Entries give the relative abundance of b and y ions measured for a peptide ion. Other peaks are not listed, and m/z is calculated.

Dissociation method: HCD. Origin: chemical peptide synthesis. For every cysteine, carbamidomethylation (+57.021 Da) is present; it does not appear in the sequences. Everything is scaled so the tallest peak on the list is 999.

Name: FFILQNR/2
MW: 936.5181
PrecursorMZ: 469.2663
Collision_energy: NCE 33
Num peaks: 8
175.1190 165 y1
289.1619 66 y2
295.1441 322 b2
408.2282 26 b3
417.2205 186 y3
530.3045 659 y4
643.3886 999 y5
790.4570 227 y6

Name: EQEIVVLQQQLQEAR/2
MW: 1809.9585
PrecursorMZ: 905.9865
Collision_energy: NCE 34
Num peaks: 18
175.1190 333 y1
246.1561 167 y2
258.1085 320 b2
375.1987 87 y3
387.1510 428 b3
500.2351 138 b4
503.2572 138 y4
599.3035 121 b5
616.3413 164 y5
744.3999 107 y6
872.4584 303 y7
1000.5170 616 y8
1113.6011 861 y9
1195.6317 82 b10
1212.6696 999 y10
1311.7379 783 y11
1424.8220 156 y12
1553.8646 145 y13

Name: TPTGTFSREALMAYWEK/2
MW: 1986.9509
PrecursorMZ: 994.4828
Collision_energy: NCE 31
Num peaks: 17
147.1128 322 y1
199.1077 290 b2
276.1554 603 y2
300.1554 436 b3
357.1768 999 b4
458.2245 264 b5
462.2347 589 y3
625.2980 172 y4
682.3373 458 b13^2
692.3250 300 b7
696.3351 201 y5
816.3979 235 y13^2
848.4261 151 b8
977.4687 368 b9
1011.4968 111 y8
1296.6405 30 y10
1363.6675 134 b13